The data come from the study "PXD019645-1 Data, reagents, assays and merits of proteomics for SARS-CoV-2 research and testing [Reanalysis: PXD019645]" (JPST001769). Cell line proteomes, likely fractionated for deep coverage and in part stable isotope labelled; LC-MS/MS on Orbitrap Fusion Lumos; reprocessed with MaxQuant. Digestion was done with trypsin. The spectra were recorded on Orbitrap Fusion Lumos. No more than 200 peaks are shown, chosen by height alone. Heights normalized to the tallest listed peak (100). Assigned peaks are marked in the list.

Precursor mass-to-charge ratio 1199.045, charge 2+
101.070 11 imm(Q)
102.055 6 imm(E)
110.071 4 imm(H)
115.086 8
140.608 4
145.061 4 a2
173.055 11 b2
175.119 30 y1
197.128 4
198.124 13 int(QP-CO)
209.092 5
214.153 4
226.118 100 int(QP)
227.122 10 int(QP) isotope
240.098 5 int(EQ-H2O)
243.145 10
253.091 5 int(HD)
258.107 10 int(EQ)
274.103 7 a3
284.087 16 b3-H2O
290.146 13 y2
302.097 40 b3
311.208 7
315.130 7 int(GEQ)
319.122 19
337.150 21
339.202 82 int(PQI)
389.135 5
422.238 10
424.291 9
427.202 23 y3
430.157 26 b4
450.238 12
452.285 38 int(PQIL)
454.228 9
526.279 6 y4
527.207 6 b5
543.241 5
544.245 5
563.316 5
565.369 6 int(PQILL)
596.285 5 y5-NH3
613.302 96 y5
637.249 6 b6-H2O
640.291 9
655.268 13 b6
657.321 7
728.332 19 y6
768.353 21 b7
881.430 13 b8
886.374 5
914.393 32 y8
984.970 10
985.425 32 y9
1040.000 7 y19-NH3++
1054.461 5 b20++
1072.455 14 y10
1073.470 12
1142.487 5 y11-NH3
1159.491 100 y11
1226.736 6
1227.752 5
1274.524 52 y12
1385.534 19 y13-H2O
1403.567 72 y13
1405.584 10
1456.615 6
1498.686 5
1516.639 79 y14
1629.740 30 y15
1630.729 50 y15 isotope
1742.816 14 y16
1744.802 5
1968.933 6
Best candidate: DGEQPQILLEDSSAGEDSVHDR
Assignment confidence: confident
Alternatives: -
Residues the ladder does not order: D1-G2, G15-E16